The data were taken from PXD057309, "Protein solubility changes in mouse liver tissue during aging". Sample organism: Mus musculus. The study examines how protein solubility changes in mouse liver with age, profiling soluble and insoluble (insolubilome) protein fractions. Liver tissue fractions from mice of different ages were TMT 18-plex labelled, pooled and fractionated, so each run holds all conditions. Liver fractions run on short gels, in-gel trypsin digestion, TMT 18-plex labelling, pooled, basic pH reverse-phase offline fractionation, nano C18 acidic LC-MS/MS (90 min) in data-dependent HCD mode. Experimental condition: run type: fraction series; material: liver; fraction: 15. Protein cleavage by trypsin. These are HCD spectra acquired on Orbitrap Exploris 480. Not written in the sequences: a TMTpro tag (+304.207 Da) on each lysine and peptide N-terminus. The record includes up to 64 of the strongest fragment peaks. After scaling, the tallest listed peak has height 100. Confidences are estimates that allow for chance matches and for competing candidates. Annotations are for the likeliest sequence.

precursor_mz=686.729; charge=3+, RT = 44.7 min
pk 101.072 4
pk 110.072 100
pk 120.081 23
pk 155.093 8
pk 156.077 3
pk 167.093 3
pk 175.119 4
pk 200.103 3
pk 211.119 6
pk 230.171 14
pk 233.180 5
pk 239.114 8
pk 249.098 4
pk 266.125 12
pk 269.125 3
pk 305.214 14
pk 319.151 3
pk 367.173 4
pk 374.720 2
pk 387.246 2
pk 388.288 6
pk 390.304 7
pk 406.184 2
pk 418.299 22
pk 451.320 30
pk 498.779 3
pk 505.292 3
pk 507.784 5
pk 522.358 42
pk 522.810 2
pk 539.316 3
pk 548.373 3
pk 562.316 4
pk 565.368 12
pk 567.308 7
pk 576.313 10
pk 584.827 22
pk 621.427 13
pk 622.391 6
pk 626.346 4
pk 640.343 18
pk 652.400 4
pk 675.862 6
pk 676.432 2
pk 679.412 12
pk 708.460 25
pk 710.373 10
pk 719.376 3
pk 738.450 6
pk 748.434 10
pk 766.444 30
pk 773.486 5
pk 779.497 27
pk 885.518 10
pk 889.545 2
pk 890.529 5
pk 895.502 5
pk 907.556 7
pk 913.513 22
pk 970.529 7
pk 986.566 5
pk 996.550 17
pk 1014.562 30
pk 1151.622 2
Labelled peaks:
ion	m/z
y(1)	451.320
y(2)	522.358
y(3)	621.427
y(4)	708.460
y(5)	779.497
y(6)	907.556
y(7)++	522.810
b(1)	418.299
b(2)	565.368
b(3)	622.391
b(4)	679.412
b(5)	766.444
b(6)	913.513
b(7)	1014.562
b(8)	1151.622
b(8)++	576.313
b(9)++	640.343
b(10)++	675.862
b(11)++	719.376
y(6)-H2O	889.545
y(6)-NH3	890.529
b(5)-H2O	748.434
b(6)-H2O	895.502
b(7)-H2O	996.550
b(8)-H2O++	567.308
b(11)-H2O++	710.373
a(1)	390.304
a(5)	738.450
a(6)	885.518
a(7)	986.566
int QA	200.103
int TH-CO	211.119
int TH	239.114
int HQ	266.125
int THQ	367.173
immonium Q	101.072
immonium H	110.072
immonium F	120.081
intact tag	305.214
Interpretation: LFGGSFTHQASVAK (0.99)
Modifications: only the fixed ones | Calculated mass: 2057.1555 Da | Matched intensity: 82% | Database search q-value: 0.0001 | Order taken from the database: none